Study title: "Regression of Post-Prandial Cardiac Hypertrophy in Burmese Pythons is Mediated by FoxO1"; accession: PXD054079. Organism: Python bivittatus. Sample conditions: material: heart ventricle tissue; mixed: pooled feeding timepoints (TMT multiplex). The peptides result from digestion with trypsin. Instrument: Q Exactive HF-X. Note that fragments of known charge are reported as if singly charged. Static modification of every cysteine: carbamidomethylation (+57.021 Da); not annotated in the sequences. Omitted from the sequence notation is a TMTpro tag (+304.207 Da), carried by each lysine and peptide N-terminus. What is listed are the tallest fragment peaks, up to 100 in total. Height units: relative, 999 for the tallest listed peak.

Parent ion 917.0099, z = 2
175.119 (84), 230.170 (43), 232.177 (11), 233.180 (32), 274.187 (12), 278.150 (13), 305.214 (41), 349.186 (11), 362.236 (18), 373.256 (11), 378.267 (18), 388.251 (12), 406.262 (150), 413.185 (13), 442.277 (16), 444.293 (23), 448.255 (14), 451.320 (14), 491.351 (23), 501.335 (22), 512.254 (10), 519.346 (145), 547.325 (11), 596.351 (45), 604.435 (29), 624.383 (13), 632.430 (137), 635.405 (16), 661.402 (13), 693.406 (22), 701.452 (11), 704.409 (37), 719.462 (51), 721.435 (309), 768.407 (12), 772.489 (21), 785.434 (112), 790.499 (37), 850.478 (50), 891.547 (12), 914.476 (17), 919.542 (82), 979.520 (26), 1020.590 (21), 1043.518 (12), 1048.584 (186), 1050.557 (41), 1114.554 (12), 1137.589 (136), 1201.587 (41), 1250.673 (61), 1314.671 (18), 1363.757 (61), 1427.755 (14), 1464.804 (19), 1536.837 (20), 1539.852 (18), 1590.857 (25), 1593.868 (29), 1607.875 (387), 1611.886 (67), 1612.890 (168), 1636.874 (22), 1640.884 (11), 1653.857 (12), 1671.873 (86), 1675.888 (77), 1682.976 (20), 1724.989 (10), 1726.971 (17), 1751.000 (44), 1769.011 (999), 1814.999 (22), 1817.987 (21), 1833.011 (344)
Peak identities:
precursor 1833.011
y7-CH4SO 721.435
b7 1048.584
b1 406.262
b2 519.346
b3 632.430
y11-CH4SO 1137.589
y7 785.434
y1 175.119
b6 919.542
y13-CH4SO 1363.757
y12-CH4SO 1250.673
b4 719.462
y8-CH4SO 850.478
y10-CH4SO 1050.557
cleaved tag 305.214
y11 1201.587
b5 790.499
a3 604.435
y9-CH4SO 979.520
y4 444.293
a2 491.351
b2-H2O 501.335
b5-H2O 772.489
a7 1020.590
y12 1314.671
a1 378.267
y8 914.476
y13 1427.755
PPM[Oxidation]A internal 413.185
y6-CH4SO 624.383
y7-NH3 768.407
a6 891.547
y2 274.187
y10 1114.554
y9 1043.518
y3 373.256
b13-H2O 1640.884
b4-H2O 701.452
PPM[Oxidation]AV internal 512.254
Match: TLISAEEPPM[Oxidation]AVVR, 0.99
PTMs: oxidation on M10
Calculated monoisotopic mass: 1832.0038 Da
Error: +0.8 ppm
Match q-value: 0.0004
Source protein: Ras GTPase-activating-like protein IQGAP1 isoform X1 (IQGAP1, A0A9F2WI77)
Taxon: Python bivittatus
Precursor neutral mass: 1832.005 Da